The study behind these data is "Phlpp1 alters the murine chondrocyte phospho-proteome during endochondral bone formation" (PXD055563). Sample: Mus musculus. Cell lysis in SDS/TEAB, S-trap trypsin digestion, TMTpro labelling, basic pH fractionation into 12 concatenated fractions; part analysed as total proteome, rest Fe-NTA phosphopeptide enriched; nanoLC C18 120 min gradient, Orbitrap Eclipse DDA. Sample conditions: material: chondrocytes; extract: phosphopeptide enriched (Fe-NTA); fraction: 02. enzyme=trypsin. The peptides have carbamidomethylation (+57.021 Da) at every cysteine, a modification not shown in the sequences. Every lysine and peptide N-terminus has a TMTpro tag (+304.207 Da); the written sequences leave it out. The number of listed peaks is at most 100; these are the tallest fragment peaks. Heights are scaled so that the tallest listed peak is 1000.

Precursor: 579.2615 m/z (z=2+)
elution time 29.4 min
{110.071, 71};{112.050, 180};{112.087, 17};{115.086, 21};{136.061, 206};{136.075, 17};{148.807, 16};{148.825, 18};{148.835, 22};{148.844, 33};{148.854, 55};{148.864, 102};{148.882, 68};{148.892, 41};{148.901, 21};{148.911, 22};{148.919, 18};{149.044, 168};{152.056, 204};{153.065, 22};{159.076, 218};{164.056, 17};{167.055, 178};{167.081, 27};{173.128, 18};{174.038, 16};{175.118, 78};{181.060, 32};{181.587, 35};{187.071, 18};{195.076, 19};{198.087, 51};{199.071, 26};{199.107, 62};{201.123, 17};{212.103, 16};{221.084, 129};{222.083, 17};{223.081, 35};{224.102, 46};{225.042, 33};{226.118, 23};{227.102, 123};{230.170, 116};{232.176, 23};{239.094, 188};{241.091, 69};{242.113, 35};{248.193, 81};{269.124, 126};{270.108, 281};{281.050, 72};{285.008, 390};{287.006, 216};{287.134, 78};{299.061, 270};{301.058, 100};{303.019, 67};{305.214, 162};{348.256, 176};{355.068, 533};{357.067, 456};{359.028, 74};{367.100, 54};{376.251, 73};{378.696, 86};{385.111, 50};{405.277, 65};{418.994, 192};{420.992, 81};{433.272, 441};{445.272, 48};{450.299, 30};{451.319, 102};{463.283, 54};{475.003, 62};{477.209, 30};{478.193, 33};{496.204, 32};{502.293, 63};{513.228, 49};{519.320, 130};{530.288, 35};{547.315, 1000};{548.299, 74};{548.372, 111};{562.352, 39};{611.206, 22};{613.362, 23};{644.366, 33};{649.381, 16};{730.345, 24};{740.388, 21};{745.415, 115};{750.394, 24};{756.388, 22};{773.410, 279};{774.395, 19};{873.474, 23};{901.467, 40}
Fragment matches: 385.111 = y3+, 611.206 = y5+, 433.272 = b1+, 547.315 = b2+, 644.366 = b3+, 773.410 = b4+, 901.467 = b5+, 159.076 = y2-H3PO4+, 287.134 = y3-H3PO4+, 367.100 = y3-H2O+, 513.228 = y5-H3PO4+, 530.288 = b2-NH3+, 756.388 = b4-NH3+, 405.277 = a1+, 519.320 = a2+, 745.415 = a4+, 873.474 = a5+, 305.214 = cleaved tag
Leading candidate: QNPEQS(ph)A
Confidence: very likely
Mods: phosphorylation on S6
Theoretical neutral mass: 1156.5086 Da
Backbone bonds with an ion: 5 of 6
Protein match: Eukaryotic translation initiation factor 3 subunit C (Eif3c, Q8R1B4)
Position in protein: 161-167
Specificity: one end was not made by the enzyme
Stretches of unproven order: S6-A7